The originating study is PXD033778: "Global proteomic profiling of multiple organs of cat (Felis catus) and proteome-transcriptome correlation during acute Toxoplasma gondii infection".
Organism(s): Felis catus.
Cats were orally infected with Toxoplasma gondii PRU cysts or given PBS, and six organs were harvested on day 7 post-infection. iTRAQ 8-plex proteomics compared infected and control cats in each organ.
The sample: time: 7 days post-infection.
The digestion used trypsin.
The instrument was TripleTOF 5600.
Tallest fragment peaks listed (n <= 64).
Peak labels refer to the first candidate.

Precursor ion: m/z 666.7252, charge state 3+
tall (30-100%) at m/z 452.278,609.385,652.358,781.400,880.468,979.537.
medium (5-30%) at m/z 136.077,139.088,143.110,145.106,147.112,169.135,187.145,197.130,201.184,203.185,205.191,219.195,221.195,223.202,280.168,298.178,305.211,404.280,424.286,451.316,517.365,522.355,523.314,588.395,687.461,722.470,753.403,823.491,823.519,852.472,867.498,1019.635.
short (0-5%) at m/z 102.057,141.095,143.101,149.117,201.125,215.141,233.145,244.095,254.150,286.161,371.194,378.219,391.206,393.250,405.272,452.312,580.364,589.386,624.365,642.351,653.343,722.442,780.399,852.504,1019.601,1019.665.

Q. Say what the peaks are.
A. 451.316 (y1 +K[+304.2054]); 522.355 (y2 +A); 609.385 (y3 +S); 722.470 (y4 +I); 823.519 (y5 +T); 1019.635 (y7 +PV); 452.278 (b1 +[+304.2054]-F); 523.314 (b2 +A); 652.358 (b3 +E); 781.400 (b4 +E); 880.468 (b5 +V); 979.537 (b6 +V); 424.286 (a1); 624.365 (a3); 753.403 (a4); 852.472 (a5); 201.125 (internal VT); 305.211 (tag ion)

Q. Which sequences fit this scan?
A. [+304.2054]-FAEEVVPVTISAK[+304.2054] 99%

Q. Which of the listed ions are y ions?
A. y1, y2, y3, y4, y5 and y7.

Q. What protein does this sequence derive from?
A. Acetyl-CoA acetyltransferase, mitochondrial (ACAT1, A0ABI7XE45), residues 231 to 243.

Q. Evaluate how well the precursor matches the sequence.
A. A theoretical m/z of 666.7292 puts the error at -6.0 ppm.